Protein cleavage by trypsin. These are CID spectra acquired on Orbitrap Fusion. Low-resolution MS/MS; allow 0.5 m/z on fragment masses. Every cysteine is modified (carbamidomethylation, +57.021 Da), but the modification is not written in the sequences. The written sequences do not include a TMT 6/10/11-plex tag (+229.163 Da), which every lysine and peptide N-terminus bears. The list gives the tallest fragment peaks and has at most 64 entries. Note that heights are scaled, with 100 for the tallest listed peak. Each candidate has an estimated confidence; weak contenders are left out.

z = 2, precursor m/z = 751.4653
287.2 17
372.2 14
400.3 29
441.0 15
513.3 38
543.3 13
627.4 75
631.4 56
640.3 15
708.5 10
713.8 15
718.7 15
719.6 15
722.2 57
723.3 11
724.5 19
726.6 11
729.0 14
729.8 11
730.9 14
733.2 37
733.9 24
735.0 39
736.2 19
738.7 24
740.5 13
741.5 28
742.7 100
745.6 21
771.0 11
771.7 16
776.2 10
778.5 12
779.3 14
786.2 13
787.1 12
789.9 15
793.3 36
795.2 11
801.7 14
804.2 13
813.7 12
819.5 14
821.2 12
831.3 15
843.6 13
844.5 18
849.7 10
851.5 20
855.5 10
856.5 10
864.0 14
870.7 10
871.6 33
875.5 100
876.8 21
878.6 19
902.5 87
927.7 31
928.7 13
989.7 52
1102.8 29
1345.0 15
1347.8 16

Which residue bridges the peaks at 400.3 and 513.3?
The peaks are 113.0 apart, matching leucine or isoleucine (L/I) with residue mass 113.1.

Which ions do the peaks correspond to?
631.4 [y4], 778.5 [y5 +F], 875.5 [y6 +P], 989.7 [y7 +N], 1102.8 [y8 +I], 287.2 [b1 +G], 400.3 [b2 +I], 513.3 [b3 +I], 627.4 [b4 +N], 724.5 [b5 +P], 871.6 [b6 +F], 372.2 [a2], 742.7 [precursor-H2O²⁺]

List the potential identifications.
  GIINPFPASK, 0.90

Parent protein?
Kinesin-like protein KIF21A (KIF21A, Q7Z4S6), residues 1321 to 1330.